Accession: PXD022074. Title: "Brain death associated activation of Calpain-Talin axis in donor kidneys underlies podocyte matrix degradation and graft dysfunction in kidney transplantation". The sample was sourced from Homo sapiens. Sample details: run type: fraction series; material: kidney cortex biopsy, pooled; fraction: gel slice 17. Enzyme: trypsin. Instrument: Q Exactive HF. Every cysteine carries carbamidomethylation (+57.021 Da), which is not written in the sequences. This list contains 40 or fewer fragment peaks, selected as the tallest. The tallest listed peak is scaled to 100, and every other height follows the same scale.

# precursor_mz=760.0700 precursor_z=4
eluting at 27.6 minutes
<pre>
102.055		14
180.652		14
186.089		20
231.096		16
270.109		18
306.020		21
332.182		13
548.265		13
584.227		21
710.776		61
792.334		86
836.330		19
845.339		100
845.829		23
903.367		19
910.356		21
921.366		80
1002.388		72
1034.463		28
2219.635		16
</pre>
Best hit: TECEGKREDEGEPGDEGQLEDEGSQEK
Confidence: 90%
Mods: only the fixed ones; Formula: C118H185N35O57S; Backbone bonds with an ion: 7 of 26; Protein: Transcription elongation factor A protein-like 3 (TCEAL3, Q969E4); Organism: Homo sapiens; Neutral mass: 3036.251 Da; Residues whose order the peaks leave open: T1-E2, C3-E12, P13-D15, E16-Q18, D21-E22, G23-K27
Explained peaks:
<pre>
102.055		14 immonium E
180.652		14 ?
186.089		20 ?
231.096		16 b(2)
270.109		18 int PGD
306.020		21 ?
332.182		13 ?
548.265		13 y(5)
584.227		21 int PGDEGQ
710.776		61 b(12) 2+
792.334		86 y(7)
836.330		19 b(15)-H2O 2+
845.339		100 b(15) 2+
845.829		23 ?
903.367		19 y(8)-H2O
910.356		21 ?
921.366		80 y(8)
1002.388		72 b(18) 2+
1034.463		28 y(9)
2219.635		16 ?
</pre>